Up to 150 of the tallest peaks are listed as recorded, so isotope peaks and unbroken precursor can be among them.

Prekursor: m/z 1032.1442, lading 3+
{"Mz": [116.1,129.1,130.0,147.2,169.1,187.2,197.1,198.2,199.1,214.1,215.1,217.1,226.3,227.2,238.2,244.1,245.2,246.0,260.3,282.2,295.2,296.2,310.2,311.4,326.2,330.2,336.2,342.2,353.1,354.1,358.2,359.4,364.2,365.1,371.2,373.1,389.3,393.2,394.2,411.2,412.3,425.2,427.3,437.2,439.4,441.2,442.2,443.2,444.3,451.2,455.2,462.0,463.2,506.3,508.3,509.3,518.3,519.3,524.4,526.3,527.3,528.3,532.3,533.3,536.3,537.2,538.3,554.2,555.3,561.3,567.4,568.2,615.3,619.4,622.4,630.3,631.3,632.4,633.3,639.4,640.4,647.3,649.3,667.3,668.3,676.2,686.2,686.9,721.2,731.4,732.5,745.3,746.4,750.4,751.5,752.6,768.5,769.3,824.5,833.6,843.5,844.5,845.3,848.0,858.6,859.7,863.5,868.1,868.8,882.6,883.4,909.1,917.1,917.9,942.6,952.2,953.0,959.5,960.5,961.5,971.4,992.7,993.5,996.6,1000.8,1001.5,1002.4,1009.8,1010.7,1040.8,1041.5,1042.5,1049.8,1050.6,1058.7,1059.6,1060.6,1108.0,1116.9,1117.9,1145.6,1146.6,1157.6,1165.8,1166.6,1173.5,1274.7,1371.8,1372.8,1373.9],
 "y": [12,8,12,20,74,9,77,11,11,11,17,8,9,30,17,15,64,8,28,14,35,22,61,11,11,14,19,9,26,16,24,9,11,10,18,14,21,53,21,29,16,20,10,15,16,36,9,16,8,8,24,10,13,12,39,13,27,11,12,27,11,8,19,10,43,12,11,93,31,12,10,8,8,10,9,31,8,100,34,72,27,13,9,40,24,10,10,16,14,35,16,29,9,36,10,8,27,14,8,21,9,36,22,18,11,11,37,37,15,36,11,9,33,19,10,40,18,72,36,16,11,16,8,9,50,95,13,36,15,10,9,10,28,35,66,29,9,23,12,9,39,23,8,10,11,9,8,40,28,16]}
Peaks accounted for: 632.4 [y5], 1001.5 [y17^2], 554.2 [b5], 959.5 [y8], 1058.7 [y9], 245.2 [b2], 536.3 [b5-H2O], 1371.8 [y12], 667.3 [b6], 1145.6 [y10], 863.5 [b8-H2O], 882.6 [y15^2], 960.5 [y8 13C], 844.5 [y7], 750.4 [b7-H2O], 731.4 [y6], 633.3 [y5 13C], 917.1 [y16-H3PO4^2], 555.3 [b5 13C], 1059.6 [y9 13C], 260.3 [y2], 1372.8 [y12 13C], 768.5 [b7], 518.3 [y4], 358.2 [b3], 455.2 [b4], 845.3 [y7 13C], 389.3 [y3], 147.2 [y1], 732.5 [y6 13C], 437.2 [b4-H2O], 769.3 [b7 13C], 330.2 [a3], 537.2 [b5-H2O 13C], 519.3 [y4 13C], 751.5 [b7-H2O 13C], 996.6 [b9], 217.1 [a2], 1274.7 [y11]
Likeliest peptide: EDLPVITIDPAS[Phospho]PQS[Phospho]PESVDLVNEELK
Estimated confidence: confident, 98%
Not ruled out: n/a
Modifications: phosphorylation on S12 and phosphorylation on S15
Chemical formula: C128H210N30O54P2
Monoisotopic mass: 3093.4084 Da
Precursor error: +0.8 ppm
Matched intensity: 40%
Bonds covered: 21 of 26
From protein: Sodium/hydrogen exchanger 1 (SLC9A1, P19634)
Order not shown by the fragments: E1-D2, I8-D9, A11-S12, P13-S15

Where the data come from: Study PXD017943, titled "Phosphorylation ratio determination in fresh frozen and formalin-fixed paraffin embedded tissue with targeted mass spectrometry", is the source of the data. This one is from Homo sapiens. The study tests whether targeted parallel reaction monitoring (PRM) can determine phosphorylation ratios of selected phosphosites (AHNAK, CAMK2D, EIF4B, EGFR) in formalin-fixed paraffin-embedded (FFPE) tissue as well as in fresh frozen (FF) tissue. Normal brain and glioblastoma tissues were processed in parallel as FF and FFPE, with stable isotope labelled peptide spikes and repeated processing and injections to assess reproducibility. Experimental condition: material: fresh frozen brain tissue; clinical group: normal brain. What were the spectra measured on? Orbitrap Fusion Lumos. Low-resolution MS/MS; allow 0.5 m/z on fragment masses.